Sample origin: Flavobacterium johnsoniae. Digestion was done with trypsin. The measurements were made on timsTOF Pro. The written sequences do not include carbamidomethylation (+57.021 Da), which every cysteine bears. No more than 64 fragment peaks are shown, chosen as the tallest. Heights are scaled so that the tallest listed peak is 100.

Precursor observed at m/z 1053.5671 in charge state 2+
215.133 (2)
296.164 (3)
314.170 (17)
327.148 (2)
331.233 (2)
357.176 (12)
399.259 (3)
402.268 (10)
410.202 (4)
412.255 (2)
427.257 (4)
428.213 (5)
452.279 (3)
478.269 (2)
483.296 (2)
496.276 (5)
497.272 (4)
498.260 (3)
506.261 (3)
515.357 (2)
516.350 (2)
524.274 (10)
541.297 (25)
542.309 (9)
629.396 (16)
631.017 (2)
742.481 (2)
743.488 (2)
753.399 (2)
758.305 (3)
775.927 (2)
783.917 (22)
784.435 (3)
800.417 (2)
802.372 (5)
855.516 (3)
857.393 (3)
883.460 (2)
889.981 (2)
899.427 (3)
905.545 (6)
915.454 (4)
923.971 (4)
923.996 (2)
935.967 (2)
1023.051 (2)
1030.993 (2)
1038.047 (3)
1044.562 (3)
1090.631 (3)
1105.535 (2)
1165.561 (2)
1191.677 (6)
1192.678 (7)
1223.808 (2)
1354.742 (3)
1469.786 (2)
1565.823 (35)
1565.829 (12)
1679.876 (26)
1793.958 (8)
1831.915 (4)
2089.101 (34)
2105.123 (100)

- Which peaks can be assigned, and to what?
  331.233 [y3] | 402.268 [y4] | 515.357 [y5] | 629.396 [y6] | 742.481 [y7] | 905.545 [y8] | 1090.631 [y10] | 1191.677 [y11] | 1354.742 [y12] | 1565.829 [y14] | 1679.876 [y15] | 314.170 [b3] | 427.257 [b4] | 541.297 [b5] | 915.454 [b8] | 296.164 [b3-H2O] | 524.274 [b5-NH3] | 399.259 [a4] | 1044.562 [prec-H2O(2+)] | 357.176 [int. EIN] | 412.255 [int. LNLA] | 1192.678 [y11 M+1]

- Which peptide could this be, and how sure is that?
  AIEINPNYTNAYLNLAALK
Estimated confidence: very high, 99%
Not ruled out: none

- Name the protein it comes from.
  Tetratricopeptide repeat-containing protein (SAMN05444388_105333, A0A1M5PDG3), residues 325 to 343 (other genes whose proteins hold it: 1).

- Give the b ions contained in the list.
  b3, b4, b5 and b8.